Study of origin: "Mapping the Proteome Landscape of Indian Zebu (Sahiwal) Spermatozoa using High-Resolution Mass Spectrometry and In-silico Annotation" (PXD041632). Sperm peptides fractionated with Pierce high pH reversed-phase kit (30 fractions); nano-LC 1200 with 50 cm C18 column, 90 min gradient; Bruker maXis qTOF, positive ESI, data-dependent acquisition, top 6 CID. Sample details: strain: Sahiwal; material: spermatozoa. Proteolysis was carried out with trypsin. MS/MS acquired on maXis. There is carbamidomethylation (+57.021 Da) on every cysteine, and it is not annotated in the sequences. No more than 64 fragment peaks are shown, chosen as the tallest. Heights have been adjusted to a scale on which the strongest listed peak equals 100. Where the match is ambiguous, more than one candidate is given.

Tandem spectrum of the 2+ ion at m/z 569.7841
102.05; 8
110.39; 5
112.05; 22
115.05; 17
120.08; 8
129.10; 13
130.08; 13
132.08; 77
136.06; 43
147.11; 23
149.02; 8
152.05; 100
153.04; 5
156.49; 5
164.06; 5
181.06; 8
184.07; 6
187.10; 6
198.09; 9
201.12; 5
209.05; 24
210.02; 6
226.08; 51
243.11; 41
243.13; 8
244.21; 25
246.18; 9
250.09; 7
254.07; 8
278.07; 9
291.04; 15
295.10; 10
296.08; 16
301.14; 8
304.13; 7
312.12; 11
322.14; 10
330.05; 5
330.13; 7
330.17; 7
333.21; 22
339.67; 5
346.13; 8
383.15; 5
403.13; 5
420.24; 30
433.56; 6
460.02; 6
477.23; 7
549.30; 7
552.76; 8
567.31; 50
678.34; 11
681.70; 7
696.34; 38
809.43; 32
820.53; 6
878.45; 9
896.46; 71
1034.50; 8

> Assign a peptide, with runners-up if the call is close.
NQSLEFSSVK 99%

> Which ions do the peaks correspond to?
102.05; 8 Imm-E
110.39; 5 ?
112.05; 22 ?
115.05; 17 ?
120.08; 8 Imm-F
129.10; 13 y1-H2O
130.08; 13 y1-NH3
132.08; 77 ?
136.06; 43 ?
147.11; 23 y1
149.02; 8 ?
152.05; 100 ?
153.04; 5 ?
156.49; 5 ?
164.06; 5 ?
181.06; 8 ?
184.07; 6 ?
187.10; 6 int(SV)
198.09; 9 ?
201.12; 5 int(SL)
209.05; 24 ?
210.02; 6 ?
226.08; 51 b2-NH3
243.11; 41 b2
243.13; 8 int(LE)
244.21; 25 ?
246.18; 9 y2
250.09; 7 ?
254.07; 8 ?
278.07; 9 ?
291.04; 15 ?
295.10; 10 ?
296.08; 16 ?
301.14; 8 ?
304.13; 7 int(FSS-H2O)
312.12; 11 b3-H2O
322.14; 10 int(FSS)
330.05; 5 ?
330.13; 7 b3
330.17; 7 ?
333.21; 22 y3
339.67; 5 y6-H2O 2+
346.13; 8 ?
383.15; 5 ?
403.13; 5 ?
420.24; 30 y4
433.56; 6 ?
460.02; 6 ?
477.23; 7 int(SLEF)
549.30; 7 y5-H2O
552.76; 8 ?
567.31; 50 y5
678.34; 11 y6-H2O
681.70; 7 ?
696.34; 38 y6
809.43; 32 y7
820.53; 6 ?
878.45; 9 y8-H2O
896.46; 71 y8
1034.50; 8 ?

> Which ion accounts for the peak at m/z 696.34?
The ion y6 accounts for m/z 696.34: the last 6 residues (EFSSVK), charge 1+.

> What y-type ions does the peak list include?
y1, y2, y3, y4, y5, y6, y7 and y8.